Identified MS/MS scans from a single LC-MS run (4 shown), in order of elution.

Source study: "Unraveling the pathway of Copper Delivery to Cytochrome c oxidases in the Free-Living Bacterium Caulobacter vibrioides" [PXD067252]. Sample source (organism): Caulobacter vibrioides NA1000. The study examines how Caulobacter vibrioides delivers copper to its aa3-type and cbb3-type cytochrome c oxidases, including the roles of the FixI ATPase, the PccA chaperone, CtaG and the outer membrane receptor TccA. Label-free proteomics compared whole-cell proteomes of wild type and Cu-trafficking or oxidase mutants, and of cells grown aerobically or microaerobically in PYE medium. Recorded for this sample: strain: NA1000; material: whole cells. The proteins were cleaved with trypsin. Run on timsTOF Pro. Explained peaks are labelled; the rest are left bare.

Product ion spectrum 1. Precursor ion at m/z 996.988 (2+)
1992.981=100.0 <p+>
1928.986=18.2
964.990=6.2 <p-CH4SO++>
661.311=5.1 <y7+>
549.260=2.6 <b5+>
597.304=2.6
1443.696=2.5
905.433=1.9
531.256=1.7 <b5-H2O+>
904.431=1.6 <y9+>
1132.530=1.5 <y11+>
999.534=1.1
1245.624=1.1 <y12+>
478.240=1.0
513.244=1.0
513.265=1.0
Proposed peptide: FTQTAAQLLDKDGPM[+15.9949]AGGR
Estimated probability: 90%
Not ruled out: -
Theoretical neutral mass: 1991.9735 Da

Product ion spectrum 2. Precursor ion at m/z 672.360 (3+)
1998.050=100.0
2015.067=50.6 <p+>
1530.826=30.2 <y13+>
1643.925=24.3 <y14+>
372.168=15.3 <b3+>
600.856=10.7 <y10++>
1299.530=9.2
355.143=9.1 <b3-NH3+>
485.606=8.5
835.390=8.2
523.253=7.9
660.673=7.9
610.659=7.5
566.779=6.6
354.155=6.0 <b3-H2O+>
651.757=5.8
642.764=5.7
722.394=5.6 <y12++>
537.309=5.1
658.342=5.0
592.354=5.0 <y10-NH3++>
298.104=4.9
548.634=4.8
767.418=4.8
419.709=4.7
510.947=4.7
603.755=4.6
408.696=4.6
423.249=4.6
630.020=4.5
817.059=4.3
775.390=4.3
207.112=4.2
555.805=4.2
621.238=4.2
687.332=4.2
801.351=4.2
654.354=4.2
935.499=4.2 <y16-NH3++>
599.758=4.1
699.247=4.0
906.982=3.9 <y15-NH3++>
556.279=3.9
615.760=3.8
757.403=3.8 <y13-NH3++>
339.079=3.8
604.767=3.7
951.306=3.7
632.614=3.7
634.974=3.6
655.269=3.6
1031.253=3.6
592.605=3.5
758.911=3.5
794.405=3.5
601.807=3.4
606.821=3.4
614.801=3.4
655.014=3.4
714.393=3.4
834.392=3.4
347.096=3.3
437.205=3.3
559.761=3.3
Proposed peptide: QGWLSQDKLDAIVERTR
Estimated probability: 90%
Not ruled out: -
Theoretical neutral mass: 2014.0596 Da

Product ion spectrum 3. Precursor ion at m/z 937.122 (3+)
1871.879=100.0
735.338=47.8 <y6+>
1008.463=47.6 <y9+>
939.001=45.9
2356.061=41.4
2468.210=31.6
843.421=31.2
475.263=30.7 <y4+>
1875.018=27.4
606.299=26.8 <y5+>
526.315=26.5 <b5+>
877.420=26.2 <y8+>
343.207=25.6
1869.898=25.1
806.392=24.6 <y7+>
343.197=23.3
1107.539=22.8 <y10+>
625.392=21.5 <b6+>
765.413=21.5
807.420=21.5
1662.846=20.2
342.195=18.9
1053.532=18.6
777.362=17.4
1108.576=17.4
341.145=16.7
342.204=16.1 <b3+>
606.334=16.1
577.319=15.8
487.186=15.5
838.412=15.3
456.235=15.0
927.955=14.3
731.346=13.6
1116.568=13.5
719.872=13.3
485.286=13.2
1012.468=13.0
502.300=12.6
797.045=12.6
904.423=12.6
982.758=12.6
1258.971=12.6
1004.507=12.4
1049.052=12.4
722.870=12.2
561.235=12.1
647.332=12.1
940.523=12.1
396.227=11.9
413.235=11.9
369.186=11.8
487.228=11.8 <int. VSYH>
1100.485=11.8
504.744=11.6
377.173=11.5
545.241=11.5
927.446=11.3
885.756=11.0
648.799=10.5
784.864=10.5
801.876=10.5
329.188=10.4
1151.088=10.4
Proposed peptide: DLLIAVSYHPYAEETVMAAEMATQR
Estimated probability: 90%
Not ruled out: -
Theoretical neutral mass: 2808.3463 Da

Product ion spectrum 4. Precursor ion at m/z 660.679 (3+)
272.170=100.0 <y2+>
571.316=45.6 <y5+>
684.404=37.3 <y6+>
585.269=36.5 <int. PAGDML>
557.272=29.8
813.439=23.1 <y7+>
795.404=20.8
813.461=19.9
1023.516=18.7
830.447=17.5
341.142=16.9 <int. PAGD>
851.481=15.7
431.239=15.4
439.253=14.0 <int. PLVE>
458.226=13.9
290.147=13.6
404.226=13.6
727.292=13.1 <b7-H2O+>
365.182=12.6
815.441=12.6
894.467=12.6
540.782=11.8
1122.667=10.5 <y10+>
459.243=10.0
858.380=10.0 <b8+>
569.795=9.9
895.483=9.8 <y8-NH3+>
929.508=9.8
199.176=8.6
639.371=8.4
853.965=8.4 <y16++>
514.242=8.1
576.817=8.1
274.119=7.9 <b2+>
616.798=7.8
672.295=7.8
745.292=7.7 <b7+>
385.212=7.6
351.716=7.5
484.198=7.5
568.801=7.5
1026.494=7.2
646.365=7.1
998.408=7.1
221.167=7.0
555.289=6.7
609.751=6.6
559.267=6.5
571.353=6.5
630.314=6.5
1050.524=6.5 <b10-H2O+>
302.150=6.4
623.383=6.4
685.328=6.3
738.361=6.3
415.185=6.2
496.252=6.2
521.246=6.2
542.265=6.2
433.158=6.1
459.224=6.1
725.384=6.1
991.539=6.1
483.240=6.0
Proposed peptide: SWPAGDMLPLVELIADPR
Estimated probability: 90%
Not ruled out: -
Theoretical neutral mass: 1979.0186 Da